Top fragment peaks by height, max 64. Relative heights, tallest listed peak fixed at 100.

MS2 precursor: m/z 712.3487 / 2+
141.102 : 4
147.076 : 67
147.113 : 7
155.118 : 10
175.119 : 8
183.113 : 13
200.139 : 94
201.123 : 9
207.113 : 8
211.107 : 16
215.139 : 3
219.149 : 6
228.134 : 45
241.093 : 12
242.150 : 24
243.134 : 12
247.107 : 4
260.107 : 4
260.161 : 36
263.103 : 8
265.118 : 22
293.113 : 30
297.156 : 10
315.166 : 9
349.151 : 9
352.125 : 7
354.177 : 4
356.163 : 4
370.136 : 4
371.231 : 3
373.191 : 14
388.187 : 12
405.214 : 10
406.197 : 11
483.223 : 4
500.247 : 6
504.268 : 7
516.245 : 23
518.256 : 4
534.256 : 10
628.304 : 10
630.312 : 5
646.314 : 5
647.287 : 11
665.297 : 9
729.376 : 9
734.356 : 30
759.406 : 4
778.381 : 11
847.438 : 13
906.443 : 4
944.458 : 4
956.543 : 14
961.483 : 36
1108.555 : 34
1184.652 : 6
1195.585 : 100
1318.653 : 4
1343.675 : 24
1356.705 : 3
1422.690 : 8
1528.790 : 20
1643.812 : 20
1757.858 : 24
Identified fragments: y1 (147.076); y2 (260.161); y5 (518.256); y6 (646.314); y7 (759.406); b2 (293.113); b3 (406.197); b4 (534.256); b5 (665.297); b6 (778.381); b7 (906.443); y2-H2O (242.150); y2-NH3 (243.134); y5-H2O (500.247); y6-H2O (628.304); b3-H2O (388.187); b4-H2O (516.245); b5-H2O (647.287); a2 (265.118); int LQM (373.191); int YLQ (405.214)
ID: EYLQMLQNGSLQ - 99%
PTMs: none
Precursor mass error: +1.1 ppm
Bond coverage: 8 of 11
From protein: Cysteine--tRNA ligase, cytoplasmic (Cars1, Q9ER72)
Observed mass: 1422.683 Da
Order not shown by the fragments: E1-Y2, N8-S10

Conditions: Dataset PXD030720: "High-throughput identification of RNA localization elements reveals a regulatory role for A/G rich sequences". The sample analysed here came from Mus musculus. Experimental condition: material: RNA pull-down eluate from differentiated neuronal cell lysate; extract: desthiobiotinylated RNA affinity purification. The protein sample was treated with trypsin for digestion. Acquisition was done on Q Exactive HF. Fragments with a clear isotope pattern were recalculated as singly charged ions.